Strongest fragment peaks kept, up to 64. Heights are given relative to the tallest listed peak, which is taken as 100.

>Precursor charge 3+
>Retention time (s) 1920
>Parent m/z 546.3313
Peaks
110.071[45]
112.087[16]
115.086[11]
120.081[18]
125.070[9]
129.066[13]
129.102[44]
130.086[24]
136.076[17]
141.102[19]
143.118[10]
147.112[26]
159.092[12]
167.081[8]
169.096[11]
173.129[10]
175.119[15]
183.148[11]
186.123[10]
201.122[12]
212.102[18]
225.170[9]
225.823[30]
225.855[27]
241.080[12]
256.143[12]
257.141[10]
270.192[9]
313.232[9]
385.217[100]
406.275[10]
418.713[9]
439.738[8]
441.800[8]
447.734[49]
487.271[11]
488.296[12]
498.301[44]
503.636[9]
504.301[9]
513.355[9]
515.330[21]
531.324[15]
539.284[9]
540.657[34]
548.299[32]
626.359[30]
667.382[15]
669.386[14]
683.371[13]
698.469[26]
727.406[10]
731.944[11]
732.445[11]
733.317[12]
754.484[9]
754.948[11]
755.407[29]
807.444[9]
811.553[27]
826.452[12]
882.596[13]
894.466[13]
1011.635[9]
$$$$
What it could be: {"RLDIQEALK(cam)RPIK": "90%"}
Molecular formula: C72H129N23O20 | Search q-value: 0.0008
Peak identities: Imm-R-NH3 at 112.087, y1-H2O+ at 129.102, y1-NH3+ at 130.086, y1+ at 147.112, b2+ at 270.192, b3+ at 385.217, y6++ at 406.275, y7++ at 441.800, b4+ at 498.301, y4+ at 513.355, p-NH3+++ at 540.657, b5+ at 626.359, y5+ at 698.469, y12-H2O++ at 731.944, y12-NH3++ at 732.445, b6+ at 755.407, y6+ at 811.553, b7+ at 826.452, y7+ at 882.596, y8+ at 1011.635

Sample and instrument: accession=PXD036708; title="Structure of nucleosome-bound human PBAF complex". Biological source: Homo sapiens. PBAF (expressed in Expi293F cells) mixed 1:1 with acetylated nucleosome plus ADP-BeF3, cross-linked with DSS, acetone precipitated, reduced, alkylated, trypsin digested, C18 desalted; EASY-nLC, Q Exactive DDA, pLink2 analysis. Sample conditions: strain: Expi293F; material: purified recombinant PBAF complex bound to acetylated nucleosome; treatment: DSS cross-linking with ADP-BeF3. The proteins underwent trypsin digestion. Recorded with HCD fragmentation (instrument: Q Exactive).